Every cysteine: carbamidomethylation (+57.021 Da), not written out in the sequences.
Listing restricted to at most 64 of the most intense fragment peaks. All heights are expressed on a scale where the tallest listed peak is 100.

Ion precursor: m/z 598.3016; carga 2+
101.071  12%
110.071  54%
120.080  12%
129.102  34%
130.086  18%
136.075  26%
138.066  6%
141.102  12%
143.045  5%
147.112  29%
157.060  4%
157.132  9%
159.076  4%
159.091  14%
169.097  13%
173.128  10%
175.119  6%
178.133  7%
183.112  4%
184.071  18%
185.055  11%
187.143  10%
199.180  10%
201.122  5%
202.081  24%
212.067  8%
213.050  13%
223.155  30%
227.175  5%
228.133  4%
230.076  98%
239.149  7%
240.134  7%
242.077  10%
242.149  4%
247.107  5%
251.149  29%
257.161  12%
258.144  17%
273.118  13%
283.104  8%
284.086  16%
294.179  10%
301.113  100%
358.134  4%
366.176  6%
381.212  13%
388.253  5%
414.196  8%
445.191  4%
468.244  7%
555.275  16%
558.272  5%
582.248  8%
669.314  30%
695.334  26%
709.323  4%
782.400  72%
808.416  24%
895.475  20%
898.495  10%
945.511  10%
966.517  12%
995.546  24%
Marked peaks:
* 147.112 = y1 +K
* 294.179 = y2 +F
* 381.212 = y3 +S
* 468.244 = y4 +S
* 555.275 = y5 +S
* 669.314 = y6 +N
* 782.400 = y7 +I
* 966.517 = y9 +AI
* 230.076 = b2 +ND
* 301.113 = b3 +A
* 414.196 = b4 +I
* 129.102 = y1-H2O
* 130.086 = y1-NH3
* 212.067 = b2-H2O
* 213.050 = b2-NH3
* 283.104 = b3-H2O
* 284.086 = b3-NH3
* 202.081 = a2
* 273.118 = a3
* 199.180 = internal II-CO
* 227.175 = internal II
* 228.133 = internal IN
* 120.080 = imm(F)
Top candidate: NDAIINSSSFK, high, 99%
PTMs: none
Elemental formula: C51H82N14O19
Matched intensity: 53%
Observed mass: 1194.589 Da
Order not shown by the fragments: N1-D2

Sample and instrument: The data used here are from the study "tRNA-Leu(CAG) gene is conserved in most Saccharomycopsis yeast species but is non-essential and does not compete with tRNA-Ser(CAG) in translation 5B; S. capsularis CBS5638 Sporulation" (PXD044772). The material is from Saccharomycopsis capsularis. Sample conditions: strain: CBS5638; material: cells; treatment: sporulation; time: 24 days; medium: YM agar. Proteolysis was carried out with trypsin. Spectra were acquired on Q Exactive. These are deconvoluted peaks, so an ion of higher charge, the precursor included, can appear at its 1+ m/z.